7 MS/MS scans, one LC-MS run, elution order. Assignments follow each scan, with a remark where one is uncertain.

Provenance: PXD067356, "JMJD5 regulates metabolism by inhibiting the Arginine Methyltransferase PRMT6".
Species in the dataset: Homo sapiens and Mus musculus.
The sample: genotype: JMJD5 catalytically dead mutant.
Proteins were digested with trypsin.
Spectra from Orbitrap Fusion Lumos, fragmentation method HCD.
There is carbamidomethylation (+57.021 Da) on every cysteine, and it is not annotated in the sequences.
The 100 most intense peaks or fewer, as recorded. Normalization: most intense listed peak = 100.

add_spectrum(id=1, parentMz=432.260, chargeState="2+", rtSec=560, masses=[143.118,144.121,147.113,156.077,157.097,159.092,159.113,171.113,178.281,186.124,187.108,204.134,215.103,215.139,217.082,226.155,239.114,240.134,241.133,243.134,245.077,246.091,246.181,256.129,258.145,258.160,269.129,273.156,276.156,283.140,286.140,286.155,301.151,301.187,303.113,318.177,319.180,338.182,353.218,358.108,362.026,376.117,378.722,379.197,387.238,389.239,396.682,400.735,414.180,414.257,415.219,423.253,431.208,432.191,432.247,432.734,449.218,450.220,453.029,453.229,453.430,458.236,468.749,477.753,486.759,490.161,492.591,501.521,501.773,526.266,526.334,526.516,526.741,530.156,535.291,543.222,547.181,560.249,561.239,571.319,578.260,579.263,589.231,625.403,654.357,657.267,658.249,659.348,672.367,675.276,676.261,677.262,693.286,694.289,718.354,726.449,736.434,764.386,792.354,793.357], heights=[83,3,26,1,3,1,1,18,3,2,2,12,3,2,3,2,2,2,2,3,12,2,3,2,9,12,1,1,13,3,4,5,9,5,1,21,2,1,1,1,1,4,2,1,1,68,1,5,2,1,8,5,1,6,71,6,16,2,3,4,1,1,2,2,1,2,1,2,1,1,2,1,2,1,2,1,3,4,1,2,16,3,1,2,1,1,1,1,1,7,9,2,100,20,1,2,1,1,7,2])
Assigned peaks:
y1+ 147.113
y2-H2O+ 186.124
y2-NH3+ 187.108
y2+ 204.134
b2+ 239.114
y3+ 301.187
b3+ 338.182
precursor-H2O++ 423.253
y5+ 526.334
y6+ 625.403
y7+ 726.449
Rank 1: HTVPKPGK
Reliability: moderate, 65%
Other candidates: none in contention
Neutral mass: 862.505 Da

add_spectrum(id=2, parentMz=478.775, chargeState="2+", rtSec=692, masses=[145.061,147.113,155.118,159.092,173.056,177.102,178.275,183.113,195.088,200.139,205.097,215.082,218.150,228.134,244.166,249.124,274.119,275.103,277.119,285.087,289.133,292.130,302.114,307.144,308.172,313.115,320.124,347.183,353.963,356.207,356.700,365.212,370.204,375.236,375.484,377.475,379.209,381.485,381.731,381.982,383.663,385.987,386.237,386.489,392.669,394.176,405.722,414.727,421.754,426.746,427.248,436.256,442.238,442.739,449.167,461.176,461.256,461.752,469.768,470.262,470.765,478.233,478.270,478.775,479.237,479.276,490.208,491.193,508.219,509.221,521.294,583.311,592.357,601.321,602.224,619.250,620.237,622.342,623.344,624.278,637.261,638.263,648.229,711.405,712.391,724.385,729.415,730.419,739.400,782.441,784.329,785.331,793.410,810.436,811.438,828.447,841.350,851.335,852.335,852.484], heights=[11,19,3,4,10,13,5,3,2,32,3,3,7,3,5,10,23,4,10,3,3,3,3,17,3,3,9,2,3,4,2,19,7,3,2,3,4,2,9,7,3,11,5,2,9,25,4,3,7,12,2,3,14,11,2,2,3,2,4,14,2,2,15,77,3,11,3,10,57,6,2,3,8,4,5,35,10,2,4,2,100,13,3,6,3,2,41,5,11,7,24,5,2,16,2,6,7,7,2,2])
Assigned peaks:
y1+ 147.113
a2+ 200.139
y2+ 218.150
b2+ 228.134
b3-H2O+ 347.183
y6-NH3++ 356.700
y6++ 365.212
b6++ 370.204
b7++ 405.722
y7++ 421.754
y4+ 436.256
precursor-H2O++ 469.768
precursor-NH3++ 470.262
precursor-NH3++ 13C 470.765
precursor++ 478.775
precursor++ 13C 479.276
b4+ 521.294
y5+ 592.357
a6+ 711.405
y6-NH3+ 712.391
y6+ 729.415
y6+ 13C 730.419
b6+ 739.400
a7+ 782.441
b7-NH3+ 793.410
b7+ 810.436
b7+ 13C 811.438
Rank 1: NIHRFAAK
Reliability: very strong, 99%
Other candidates: none in contention
Neutral mass: 955.535 Da

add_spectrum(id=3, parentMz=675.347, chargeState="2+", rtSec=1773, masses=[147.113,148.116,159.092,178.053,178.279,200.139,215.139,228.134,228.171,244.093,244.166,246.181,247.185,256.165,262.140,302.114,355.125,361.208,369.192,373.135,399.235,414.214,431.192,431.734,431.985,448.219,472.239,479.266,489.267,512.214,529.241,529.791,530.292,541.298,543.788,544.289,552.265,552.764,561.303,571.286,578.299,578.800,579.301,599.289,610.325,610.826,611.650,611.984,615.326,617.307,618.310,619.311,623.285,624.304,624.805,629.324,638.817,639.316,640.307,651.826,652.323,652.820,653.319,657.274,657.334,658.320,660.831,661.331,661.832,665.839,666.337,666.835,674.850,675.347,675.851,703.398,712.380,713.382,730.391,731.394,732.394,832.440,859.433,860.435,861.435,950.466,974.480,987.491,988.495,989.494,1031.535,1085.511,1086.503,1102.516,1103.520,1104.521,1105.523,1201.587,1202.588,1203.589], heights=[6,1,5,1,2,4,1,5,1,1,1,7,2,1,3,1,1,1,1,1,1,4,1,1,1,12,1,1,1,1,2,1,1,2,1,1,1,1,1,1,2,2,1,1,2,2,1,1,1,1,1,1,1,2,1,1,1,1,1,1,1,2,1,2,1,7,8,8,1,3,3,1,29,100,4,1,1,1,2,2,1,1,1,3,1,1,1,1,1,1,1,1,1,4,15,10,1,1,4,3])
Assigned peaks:
y1+ 147.113
y1+ 13C 148.116
a2+ 215.139
y2-H2O+ 228.171
y2+ 246.181
y2+ 13C 247.185
int EQD-H2O 355.125
y3+ 361.208
int EQD 373.135
b3+ 399.235
y4-NH3+ 472.239
y4+ 489.267
b5+ 617.307
y5+ 618.310
y5+ 13C 619.311
precursor-NH3++ 665.839
precursor-NH3++ 13C 666.337
precursor-NH3++ 13C2 666.835
b6-H2O+ 712.380
y6-H2O+ 713.382
b6+ 730.391
y6+ 731.394
y6+ 13C 732.394
b7+ 859.433
b7+ 13C 860.435
b7+ 13C2 861.435
b8+ 987.491
b8+ 13C 988.495
b8+ 13C2 989.494
b9+ 1102.516
b9+ 13C 1103.520
b9+ 13C2 1104.521
b9+ 13C3 1105.523
b10+ 1201.587
b10+ 13C 1202.588
b10+ 13C2 1203.589
Rank 1: ELRSMIEQDVK as its M+2 isotope
Reliability: strong, 90%
Other candidates: none in contention
Neutral mass: 1348.679 Da (M+2 peak)

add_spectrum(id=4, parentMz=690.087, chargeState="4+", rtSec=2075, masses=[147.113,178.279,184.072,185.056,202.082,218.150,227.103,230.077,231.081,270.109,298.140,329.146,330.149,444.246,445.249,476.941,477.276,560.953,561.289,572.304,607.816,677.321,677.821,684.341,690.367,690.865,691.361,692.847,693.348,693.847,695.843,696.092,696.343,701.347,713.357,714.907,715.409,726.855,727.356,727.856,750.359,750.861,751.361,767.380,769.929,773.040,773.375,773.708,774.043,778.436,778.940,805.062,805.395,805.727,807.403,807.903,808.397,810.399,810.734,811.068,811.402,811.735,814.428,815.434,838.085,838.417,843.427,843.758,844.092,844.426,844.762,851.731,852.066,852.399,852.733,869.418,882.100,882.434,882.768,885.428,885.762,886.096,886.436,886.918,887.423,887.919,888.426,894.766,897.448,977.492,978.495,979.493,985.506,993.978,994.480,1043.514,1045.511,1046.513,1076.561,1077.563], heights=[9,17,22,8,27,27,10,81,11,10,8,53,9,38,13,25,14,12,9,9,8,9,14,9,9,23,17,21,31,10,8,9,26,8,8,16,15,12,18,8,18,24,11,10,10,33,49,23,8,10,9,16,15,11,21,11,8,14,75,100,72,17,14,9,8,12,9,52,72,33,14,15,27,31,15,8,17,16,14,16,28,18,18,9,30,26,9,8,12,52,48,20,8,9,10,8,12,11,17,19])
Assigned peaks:
y1+ 147.113
a2+ 202.082
y2+ 218.150
b2+ 230.077
b2+ 13C 231.081
int PEA 298.140
b3+ 329.146
b3+ 13C 330.149
y4+ 444.246
y4+ 13C 445.249
y5+ 572.304
y12++ 692.847
y12++ 13C 693.348
y12++ 13C2 693.847
y6+ 701.347
y13++ 750.359
y13++ 13C 750.861
y13++ 13C2 751.361
y21+++ 810.399
y7+ 814.428
y7+ 13C 815.434
y22+++ 843.427
b8-NH3+ 869.418
y15++ 886.918
y8+ 977.492
y8+ 13C 978.495
y8+ 13C2 979.493
b9+ 985.506
y9+ 1076.561
y9+ 13C 1077.563
Rank 1: NDVLSRSNVCIN[Deamidated]GNHVYLEQPEAK
Reliability: strong, 95%
Other candidates: none in contention
Neutral mass: 2756.319 Da

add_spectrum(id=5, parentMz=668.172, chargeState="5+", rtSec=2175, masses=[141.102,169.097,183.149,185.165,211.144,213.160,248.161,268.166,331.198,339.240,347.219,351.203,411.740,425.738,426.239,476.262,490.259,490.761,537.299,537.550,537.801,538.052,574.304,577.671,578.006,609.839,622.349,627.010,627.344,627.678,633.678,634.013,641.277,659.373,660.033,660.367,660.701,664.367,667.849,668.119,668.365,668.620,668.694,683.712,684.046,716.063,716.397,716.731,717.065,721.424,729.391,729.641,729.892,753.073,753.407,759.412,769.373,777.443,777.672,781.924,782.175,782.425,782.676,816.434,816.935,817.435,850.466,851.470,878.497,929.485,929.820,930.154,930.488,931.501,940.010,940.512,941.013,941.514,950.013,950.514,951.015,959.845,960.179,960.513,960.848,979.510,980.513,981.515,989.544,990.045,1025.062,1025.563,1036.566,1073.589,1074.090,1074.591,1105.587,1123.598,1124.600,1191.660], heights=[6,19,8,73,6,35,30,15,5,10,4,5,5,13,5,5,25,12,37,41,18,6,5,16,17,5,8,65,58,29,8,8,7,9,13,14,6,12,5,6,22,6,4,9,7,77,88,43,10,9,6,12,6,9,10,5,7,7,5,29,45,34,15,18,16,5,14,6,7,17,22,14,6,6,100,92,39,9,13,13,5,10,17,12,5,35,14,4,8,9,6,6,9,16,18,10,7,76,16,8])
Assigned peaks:
int PA-CO 141.102
int PA 169.097
int LP-CO 183.149
a2+ 185.165
int LP 211.144
b2+ 213.160
y2+ 248.161
int PAV 268.166
int PIK 339.240
y17+++ 627.010
y17+++ 13C 627.344
y17+++ 13C2 627.678
int PADVEE 641.277
y18+++ 660.033
y18+++ 13C 660.367
y18+++ 13C2 660.701
y19+++ 683.712
y19+++ 13C 684.046
y20+++ 716.063
y20+++ 13C 716.397
y20+++ 13C2 716.731
y20+++ 13C3 717.065
y8+ 929.485
y8+ 13C 930.488
y17-NH3++ 931.501
y17++ 940.010
y17++ 13C 940.512
y17++ 13C2 941.013
y17++ 13C3 941.514
y18++ 989.544
y18++ 13C 990.045
y19++ 1025.062
y19++ 13C 1025.563
y20++ 1073.589
y20++ 13C 1074.090
y20++ 13C2 1074.591
b11+ 1191.660
Rank 1: VLPIKPADVEEPAVPQTPRVASIQGRPQDTK
Reliability: strong, 90%
Other candidates: none in contention
Neutral mass: 3335.824 Da

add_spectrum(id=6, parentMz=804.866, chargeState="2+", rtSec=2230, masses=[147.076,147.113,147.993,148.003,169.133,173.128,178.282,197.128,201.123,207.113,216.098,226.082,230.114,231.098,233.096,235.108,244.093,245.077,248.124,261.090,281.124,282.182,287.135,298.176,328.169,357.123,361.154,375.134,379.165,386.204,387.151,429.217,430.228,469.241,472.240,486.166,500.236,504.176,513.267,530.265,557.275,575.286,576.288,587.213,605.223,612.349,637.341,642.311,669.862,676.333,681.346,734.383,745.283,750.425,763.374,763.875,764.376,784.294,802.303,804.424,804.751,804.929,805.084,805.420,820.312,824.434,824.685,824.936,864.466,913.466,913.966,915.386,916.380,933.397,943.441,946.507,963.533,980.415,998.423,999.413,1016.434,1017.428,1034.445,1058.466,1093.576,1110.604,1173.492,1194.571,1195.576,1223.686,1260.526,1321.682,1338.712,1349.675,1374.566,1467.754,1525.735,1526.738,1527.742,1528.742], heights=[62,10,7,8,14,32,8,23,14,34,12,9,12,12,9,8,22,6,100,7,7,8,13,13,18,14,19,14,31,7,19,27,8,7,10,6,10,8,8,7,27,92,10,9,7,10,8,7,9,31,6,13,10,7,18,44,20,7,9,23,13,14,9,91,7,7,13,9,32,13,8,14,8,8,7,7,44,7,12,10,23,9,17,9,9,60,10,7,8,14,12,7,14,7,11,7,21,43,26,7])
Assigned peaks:
y1+ 147.076
a2+ 216.098
b2-H2O+ 226.082
y2-H2O+ 230.114
y2-NH3+ 231.098
b2+ 244.093
y2+ 248.124
int TPV 298.176
int PVM 328.169
b3-H2O+ 357.123
y3-H2O+ 361.154
b3+ 375.134
y3+ 379.165
int TPVM 429.217
b4-H2O+ 486.166
b4+ 504.176
y5-H2O+ 557.275
y5+ 575.286
y5+ 13C 576.288
b5-H2O+ 587.213
b5+ 605.223
y6+ 676.333
b7-H2O+ 745.283
b8-H2O+ 802.303
b8+ 820.312
b9-H2O+ 915.386
b9+ 933.397
b10-H2O+ 1016.434
b10-H2O+ 13C 1017.428
b10+ 1034.445
Rank 1: ENMETGTGLTPVMTQ
Reliability: very strong, 99%
Other candidates: none in contention
Neutral mass: 1607.717 Da

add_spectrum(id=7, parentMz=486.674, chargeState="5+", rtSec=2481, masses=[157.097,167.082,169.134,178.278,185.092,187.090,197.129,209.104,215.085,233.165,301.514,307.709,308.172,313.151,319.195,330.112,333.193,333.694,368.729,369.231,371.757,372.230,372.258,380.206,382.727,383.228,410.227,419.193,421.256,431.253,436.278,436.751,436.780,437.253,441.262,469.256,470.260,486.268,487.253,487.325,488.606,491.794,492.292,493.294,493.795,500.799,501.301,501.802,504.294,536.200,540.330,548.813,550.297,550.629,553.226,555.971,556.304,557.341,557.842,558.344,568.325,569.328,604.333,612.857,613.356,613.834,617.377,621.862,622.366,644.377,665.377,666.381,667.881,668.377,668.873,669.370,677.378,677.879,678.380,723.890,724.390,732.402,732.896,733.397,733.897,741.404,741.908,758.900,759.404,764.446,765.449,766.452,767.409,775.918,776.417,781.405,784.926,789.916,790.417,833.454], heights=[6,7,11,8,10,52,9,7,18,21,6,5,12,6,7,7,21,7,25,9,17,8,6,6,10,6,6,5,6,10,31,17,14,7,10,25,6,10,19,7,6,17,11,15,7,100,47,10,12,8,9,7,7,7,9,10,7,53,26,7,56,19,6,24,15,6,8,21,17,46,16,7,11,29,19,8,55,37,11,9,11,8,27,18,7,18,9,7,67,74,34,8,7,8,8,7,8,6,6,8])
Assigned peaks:
int PS-CO 157.097
int PS-H2O 167.082
int VP-CO 169.134
int PS 185.092
int VP 197.129
int AH 209.104
a2+ 233.165
int AHV 308.172
int PSQ 313.151
b6++ 333.193
b6++ 13C 333.694
y6++ 371.757
y6++ 13C 372.258
b7++ 382.727
b7++ 13C 383.228
int IAHV 421.256
b8++ 431.253
y7++ 436.278
y7++ 13C 436.780
a4+ 441.262
b4+ 469.256
b4+ 13C 470.260
y8-H2O++ 491.794
y8-H2O++ 13C 492.292
y8++ 500.799
y8++ 13C 501.301
y8++ 13C2 501.802
a5+ 540.330
int PSQQ[Ammonia-loss]E 553.226
y14+++ 555.971
y14+++ 13C 556.304
y9++ 557.341
y9++ 13C 557.842
y9++ 13C2 558.344
b5+ 568.325
b5+ 13C 569.328
y10-H2O++ 612.857
y10-H2O++ 13C 613.356
y10++ 621.862
y10++ 13C 622.366
b6+ 665.377
b6+ 13C 666.381
y11-H2O++ 668.377
y11-H2O++ 13C 668.873
y11-H2O++ 13C2 669.370
y11++ 677.378
y11++ 13C 677.879
y11++ 13C2 678.380
y12-H2O++ 732.402
y12-NH3++ 732.896
y12-NH3++ 13C 733.397
y12-NH3++ 13C2 733.897
y12++ 741.404
y12++ 13C 741.908
b7+ 764.446
b7+ 13C 765.449
b7+ 13C2 766.452
y13-H2O++ 775.918
y13-H2O++ 13C 776.417
y13++ 784.926
y14++ 833.454
Rank 1: FIAHVPVPSQQ[Ammonia-loss]EIEEALVRRK
Reliability: moderate, 70%
Other candidates: none in contention
Neutral mass: 2428.334 Da